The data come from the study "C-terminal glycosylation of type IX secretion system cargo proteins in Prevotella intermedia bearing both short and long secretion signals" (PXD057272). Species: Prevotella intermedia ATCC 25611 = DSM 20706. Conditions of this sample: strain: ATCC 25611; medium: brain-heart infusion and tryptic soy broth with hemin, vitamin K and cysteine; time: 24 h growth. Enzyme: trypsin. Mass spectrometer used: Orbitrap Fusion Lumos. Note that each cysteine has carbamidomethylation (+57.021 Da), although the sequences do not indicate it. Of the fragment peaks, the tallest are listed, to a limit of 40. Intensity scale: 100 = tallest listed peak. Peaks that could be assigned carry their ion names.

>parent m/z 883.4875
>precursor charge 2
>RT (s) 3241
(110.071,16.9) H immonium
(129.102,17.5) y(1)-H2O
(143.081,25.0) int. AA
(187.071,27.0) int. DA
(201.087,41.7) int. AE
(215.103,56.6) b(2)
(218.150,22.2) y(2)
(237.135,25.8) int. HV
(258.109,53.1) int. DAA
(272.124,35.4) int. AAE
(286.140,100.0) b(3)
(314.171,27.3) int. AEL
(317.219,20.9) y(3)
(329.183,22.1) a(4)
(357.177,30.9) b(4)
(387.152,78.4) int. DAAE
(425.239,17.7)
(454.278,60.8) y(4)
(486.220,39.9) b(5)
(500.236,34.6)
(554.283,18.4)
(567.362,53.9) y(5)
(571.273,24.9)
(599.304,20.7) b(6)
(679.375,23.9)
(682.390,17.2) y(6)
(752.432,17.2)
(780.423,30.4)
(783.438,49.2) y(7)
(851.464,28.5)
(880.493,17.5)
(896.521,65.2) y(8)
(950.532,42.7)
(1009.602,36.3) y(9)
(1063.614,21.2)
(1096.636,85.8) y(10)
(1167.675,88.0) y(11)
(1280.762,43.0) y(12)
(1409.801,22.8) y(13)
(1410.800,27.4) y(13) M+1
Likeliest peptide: VDAAELASLLTDLHVAK - near certain
Modifications: none
Chemical formula: C78H132N20O26
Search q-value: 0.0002